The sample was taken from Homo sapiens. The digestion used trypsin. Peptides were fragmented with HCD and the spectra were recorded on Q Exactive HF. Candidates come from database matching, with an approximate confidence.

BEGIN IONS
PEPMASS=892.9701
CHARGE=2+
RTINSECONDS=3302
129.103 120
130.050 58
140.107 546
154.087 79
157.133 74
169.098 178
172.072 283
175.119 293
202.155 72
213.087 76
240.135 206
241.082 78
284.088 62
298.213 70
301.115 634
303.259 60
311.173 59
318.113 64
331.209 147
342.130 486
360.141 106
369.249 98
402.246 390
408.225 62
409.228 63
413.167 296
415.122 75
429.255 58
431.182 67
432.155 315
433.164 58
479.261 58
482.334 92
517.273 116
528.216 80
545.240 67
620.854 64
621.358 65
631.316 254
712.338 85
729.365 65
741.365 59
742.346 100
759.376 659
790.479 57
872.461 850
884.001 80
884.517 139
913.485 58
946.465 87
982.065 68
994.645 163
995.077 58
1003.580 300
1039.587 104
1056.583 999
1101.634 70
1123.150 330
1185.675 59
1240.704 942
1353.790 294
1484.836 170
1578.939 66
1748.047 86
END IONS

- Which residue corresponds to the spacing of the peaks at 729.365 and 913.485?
  Gap of 184.120 observed, consistent with residue mass 184.121 for lysine (K) with propionylation.

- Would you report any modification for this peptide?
  Modified: yes (propionylation on K6 and propionylation on K7).

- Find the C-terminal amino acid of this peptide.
  Arginine [R].

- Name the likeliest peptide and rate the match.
  NGEMIK[+56.0262]K[+56.0262]IQNDAGVR
Estimated probability: 0.90

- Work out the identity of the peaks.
  y9 (1056.583), y10 (1240.704), y8 (872.461), y7 (759.376), b3 (301.115), y4 (402.246), b4 (432.155), y11 (1353.790), y1 (175.119), b2 (172.072), y6 (631.316), y12 (1484.836), y3 (331.209), y5 (517.273), y7-NH3 (742.346), int(K[+56.0262]K[+56.0262]) (369.249), int(IK[+56.0262]K[+56.0262]) (482.334), b6-NH3 (712.338), b5-NH3 (528.216), int(IK[+56.0262]) (298.213), b5 (545.240), b6 (729.365), y10(2+) iso1 (621.358), y10(2+) (620.854), int(GEM) (318.113), b3-NH3 (284.088), y7-H2O (741.365), int(MIK[+56.0262]) (429.255), b7 (913.485)

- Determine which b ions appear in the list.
  b2, b3, b4, b5, b6 and b7.